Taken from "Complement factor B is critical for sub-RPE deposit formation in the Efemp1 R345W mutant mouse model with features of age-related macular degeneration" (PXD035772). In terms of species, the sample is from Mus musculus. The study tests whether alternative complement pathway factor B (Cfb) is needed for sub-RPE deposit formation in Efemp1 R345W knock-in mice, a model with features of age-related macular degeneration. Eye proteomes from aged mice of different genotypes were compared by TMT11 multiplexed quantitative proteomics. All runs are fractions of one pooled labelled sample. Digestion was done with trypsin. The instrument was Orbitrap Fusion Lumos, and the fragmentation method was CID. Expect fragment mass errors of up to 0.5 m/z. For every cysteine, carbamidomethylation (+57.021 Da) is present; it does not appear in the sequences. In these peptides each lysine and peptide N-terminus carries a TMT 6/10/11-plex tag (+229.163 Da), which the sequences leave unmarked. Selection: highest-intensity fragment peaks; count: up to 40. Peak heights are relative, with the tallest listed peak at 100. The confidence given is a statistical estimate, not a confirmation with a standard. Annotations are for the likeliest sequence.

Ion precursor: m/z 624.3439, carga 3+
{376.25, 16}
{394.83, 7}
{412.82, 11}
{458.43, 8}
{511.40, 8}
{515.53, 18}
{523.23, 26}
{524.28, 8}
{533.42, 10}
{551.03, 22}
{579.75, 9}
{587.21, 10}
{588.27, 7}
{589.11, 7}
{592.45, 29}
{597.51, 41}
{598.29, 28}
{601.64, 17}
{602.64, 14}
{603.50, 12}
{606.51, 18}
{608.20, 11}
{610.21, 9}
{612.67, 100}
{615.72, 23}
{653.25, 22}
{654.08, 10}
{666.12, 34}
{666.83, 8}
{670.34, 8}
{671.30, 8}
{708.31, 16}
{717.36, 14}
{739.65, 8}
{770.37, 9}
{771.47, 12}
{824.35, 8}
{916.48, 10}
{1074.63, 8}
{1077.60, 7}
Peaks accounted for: 376.25 [y1] | 394.83 [b5^2+] | 515.53 [b7^2+] | 523.23 [y2] | 524.28 [y2 M+1] | 533.42 [y7-H2O^2+] | 551.03 [b8^2+] | 592.45 [b9-H2O^2+] | 601.64 [b9^2+] | 666.12 [b10-H2O^2+] | 670.34 [y3] | 717.36 [b4] | 739.65 [b11-H2O^2+] | 770.37 [b5-H2O] | 771.47 [y4] | 824.35 [y5-H2O] | 916.48 [b6]
Candidate: QMVEAQLATFM(+15.99)K
Match confidence: 99%
Could also be: none found
Elemental formula: C77[13C]8H141N17[15N]2O23S2
Error: +0.0 ppm
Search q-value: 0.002
Protein: Protein S100-A9 (S100a9, P31725)